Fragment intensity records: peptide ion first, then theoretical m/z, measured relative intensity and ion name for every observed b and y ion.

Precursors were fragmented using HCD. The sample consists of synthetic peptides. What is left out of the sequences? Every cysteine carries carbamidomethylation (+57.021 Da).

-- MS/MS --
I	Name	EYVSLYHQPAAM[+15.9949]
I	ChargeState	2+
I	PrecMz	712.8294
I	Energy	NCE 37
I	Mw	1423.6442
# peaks
166.053, 100 (y1) / 293.113, 83 (b2) / 405.180, 82 (y4) / 237.090, 68 (y2) / 630.306, 17 (b11^2) / 308.127, 13 (y3) / 670.298, 12 (y6) / 1033.477, 11 (y9) /
533.239, 11 (y5) / 892.420, 10 (b7) / 833.361, 10 (y7) / 1020.479, 9 (b8) / 392.182, 7 (b3) / 479.214, 5 (b4) / 946.445, 4 (y8) / 1132.546, 4 (y10) /
755.361, 3 (b6) / 592.298, 3 (b5) / 1117.531, 2 (b9) / 1188.568, 2 (b10)

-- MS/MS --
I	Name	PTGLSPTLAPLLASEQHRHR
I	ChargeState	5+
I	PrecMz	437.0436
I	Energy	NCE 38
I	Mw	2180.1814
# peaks
510.758, 100 (y8^2) / 567.300, 56 (y9^2) / 475.239, 54 (y7^2) / 175.119, 47 (y1) / 456.245, 30 (b5) / 312.178, 23 (y2) / 623.842, 21 (y10^2) / 256.129, 17 (b3) /
367.202, 16 (y5^2) / 369.213, 15 (b4) / 199.108, 15 (b2) / 672.368, 14 (y11^2) / 654.346, 10 (b7) / 431.723, 9 (y6^2) / 707.887, 5 (y12^2) / 838.467, 5 (b9) /
303.173, 4 (y4^2) / 767.430, 3 (b8) / 605.338, 3 (y4) / 468.279, 3 (y3) / 448.581, 2 (y11^3) / 733.396, 2 (y5) / 764.429, 2 (y13^2) / 553.298, 1 (b6) /
814.953, 1 (y14^2) / 317.162, 1 (y7^3) / 340.841, 1 (y8^3) / 1020.508, 1 (y8)

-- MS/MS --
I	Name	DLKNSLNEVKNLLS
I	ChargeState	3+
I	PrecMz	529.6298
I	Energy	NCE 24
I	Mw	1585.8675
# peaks
684.878, 100 (b12^2) / 628.336, 24 (b11^2) / 106.050, 24 (y1) / 741.420, 21 (b13^2) / 671.372, 17 (b6) / 558.288, 8 (b5) / 1013.526, 6 (b9) / 574.356, 6 (y5) /
229.118, 6 (b2) / 916.510, 5 (y8) / 673.424, 5 (y6) / 571.314, 5 (b10^2) / 679.886, 5 (y12^2) / 457.733, 5 (b8^2) / 219.134, 4 (y2) / 785.415, 4 (b7) /
802.467, 4 (y7) / 914.458, 3 (b8) / 393.211, 3 (b7^2) / 336.190, 2 (b6^2) / 458.759, 2 (y8^2) / 1141.621, 1 (b10) / 357.213, 1 (b3) / 471.256, 1 (b4) /
507.267, 1 (b9^2) / 337.216, 1 (y6^2) / 279.648, 1 (b5^2) / 401.737, 1 (y7^2)

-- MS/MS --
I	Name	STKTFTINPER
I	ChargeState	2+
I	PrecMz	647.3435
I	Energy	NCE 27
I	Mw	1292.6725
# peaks
977.505, 100 (y8) / 876.457, 69 (y7) / 553.304, 60 (y9^2) / 729.389, 49 (y6) / 418.230, 26 (b4) / 515.257, 24 (y4) / 401.214, 20 (y3) / 628.341, 20 (y5) /
317.182, 17 (b3) / 1105.600, 10 (y9) / 565.298, 9 (b5) / 175.119, 8 (y1) / 603.828, 8 (y10^2) / 189.087, 6 (b2) / 666.346, 5 (b6) / 779.430, 4 (b7) /
893.473, 4 (b8) / 1119.568, 2 (b10) / 304.162, 1 (y2)